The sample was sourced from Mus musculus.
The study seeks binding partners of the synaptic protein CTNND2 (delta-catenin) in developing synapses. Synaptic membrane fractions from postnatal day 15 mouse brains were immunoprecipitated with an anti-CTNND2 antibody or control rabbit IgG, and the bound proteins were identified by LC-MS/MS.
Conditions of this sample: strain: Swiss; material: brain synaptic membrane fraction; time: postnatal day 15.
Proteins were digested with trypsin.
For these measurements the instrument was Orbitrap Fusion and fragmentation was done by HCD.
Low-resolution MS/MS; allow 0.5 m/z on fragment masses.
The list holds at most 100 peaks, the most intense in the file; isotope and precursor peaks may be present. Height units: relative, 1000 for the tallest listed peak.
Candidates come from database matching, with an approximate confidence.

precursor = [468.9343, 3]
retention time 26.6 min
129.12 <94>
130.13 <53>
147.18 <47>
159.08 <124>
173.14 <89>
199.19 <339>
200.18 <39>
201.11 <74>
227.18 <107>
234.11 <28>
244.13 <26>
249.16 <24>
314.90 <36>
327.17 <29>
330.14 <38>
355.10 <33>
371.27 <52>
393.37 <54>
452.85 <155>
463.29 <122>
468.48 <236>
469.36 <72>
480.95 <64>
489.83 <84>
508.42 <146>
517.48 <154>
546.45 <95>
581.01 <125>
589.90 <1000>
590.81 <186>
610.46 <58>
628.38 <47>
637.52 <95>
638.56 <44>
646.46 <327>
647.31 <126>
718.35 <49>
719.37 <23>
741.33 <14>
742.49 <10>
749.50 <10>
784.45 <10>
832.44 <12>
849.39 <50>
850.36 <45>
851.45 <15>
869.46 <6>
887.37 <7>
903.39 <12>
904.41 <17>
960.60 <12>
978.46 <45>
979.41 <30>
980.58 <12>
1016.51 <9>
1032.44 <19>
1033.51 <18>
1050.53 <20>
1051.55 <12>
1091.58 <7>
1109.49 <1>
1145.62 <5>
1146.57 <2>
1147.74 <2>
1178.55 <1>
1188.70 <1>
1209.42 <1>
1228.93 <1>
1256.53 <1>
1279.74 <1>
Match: ILSLEMASRKEK, 99%
Mods: none
Molecular formula: C60H109N17O19S
Calculated monoisotopic mass: 1403.7806 Da
Precursor mass error: +0.3 ppm
Matched intensity: 56%
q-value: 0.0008
Protein match: Small ribosomal subunit protein uS15m (Mrps15, Q9DC71)
Position in protein: 93-104
Precursor neutral mass: 1403.781 Da
Assigned peaks: {"129.12": "y1-H2O", "147.18": "y1", "199.19": "a2", "227.18": "b2", "327.17": "y8³⁺", "463.29": "prec-H2O³⁺", "480.95": "y8-H2O²⁺", "489.83": "y8²⁺", "546.45": "y9²⁺", "581.01": "y10-H2O²⁺", "589.90": "y10²⁺", "637.52": "y11-H2O²⁺", "646.46": "y11²⁺", "718.35": "y6", "719.37": "y6+i", "849.39": "y7", "978.46": "y8", "979.41": "y8+i"}